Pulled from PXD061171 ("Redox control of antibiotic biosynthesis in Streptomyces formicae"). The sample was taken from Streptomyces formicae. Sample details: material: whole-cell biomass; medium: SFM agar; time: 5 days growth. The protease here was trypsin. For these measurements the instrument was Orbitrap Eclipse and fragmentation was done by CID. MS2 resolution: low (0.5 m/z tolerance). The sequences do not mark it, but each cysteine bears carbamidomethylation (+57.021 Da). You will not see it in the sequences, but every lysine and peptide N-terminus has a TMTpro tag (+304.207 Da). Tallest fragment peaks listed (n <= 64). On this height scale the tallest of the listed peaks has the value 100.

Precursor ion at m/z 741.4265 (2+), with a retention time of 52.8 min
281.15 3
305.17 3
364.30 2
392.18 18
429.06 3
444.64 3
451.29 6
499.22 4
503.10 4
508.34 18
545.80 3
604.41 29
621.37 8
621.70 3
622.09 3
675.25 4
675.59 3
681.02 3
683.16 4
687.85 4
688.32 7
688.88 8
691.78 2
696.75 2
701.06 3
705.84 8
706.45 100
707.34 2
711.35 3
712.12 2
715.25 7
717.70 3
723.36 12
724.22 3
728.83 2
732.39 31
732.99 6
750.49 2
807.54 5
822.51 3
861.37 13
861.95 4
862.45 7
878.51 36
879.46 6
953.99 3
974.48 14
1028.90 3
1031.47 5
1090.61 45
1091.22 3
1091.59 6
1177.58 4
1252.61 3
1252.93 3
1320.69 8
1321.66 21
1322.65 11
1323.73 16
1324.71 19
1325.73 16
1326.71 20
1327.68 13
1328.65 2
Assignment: SPDAGELGK (very strong)
Modifications: only the fixed ones; Formula: C52[13C]14H110N12[15N]4O21; Precursor mass error: +0.1 ppm; Cleavages seen: 7 of 8; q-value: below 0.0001; Source protein: Secreted protein (KY5_4572c, A0A291QCS6); Location: 223-231; Precursor neutral mass: 1480.838 Da; Residues the ladder does not order: P2-D3
Fragment annotation: 364.30: a1, 392.18: b1, 451.29: y1, 508.34: y2, 545.80: y8²⁺, 604.41: y3-NH3 or b3, 621.37: y3, 675.25: b4, 750.49: y4, 807.54: y5, 861.37: b6, 878.51: y6, 879.46: y6+i, 974.48: b7, 1031.47: b8, 1090.61: y8